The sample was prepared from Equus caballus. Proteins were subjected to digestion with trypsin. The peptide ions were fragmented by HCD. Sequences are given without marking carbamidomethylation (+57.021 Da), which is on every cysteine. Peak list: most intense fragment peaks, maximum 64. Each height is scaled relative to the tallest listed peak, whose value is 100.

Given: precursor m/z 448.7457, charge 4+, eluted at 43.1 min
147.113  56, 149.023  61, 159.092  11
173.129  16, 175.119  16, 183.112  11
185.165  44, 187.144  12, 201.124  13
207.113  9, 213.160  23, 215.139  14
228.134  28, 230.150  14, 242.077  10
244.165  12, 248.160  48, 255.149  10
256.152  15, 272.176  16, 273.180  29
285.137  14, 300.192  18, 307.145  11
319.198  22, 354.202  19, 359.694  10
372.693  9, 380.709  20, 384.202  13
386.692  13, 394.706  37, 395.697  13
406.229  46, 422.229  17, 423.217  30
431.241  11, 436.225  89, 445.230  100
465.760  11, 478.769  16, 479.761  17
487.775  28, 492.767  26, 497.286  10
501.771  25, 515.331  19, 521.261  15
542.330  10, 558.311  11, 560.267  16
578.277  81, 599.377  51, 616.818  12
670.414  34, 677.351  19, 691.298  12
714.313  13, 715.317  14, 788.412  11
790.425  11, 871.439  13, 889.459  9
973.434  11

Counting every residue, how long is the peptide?
Number of residues: 17.

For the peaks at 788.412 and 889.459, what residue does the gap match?
With a residue mass of 101.048, threonine (T) matches the gap of 101.047.

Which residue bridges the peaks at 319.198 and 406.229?
The interval measures 87.031 and matches serine (S), residue mass 87.032.

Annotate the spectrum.
147.11 [y1], 248.16 [y2], 319.20 [y3], 406.23 [y4], 521.26 [y5], 578.28 [y6], 677.35 [y7], 790.43 [y8], 213.16 [b2], 788.41 [b7], 394.71 [b7++], 889.46 [b8], 445.23 [b8++], 501.77 [b9++], 558.31 [b10++], 230.15 [y2-H2O], 560.27 [y6-H2O], 871.44 [b8-H2O], 436.23 [b8-H2O++], 492.77 [b9-H2O++], 185.17 [a2], 187.14 [internal-TL-CO], 215.14 [internal-TL]

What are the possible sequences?
VLEHTAHTLLVGDSATK (confidence 0.99)

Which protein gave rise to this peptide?
N(4)-(Beta-N-acetylglucosaminyl)-L-asparaginase (AGA, A0A5F5PLI4), residues 118 to 134.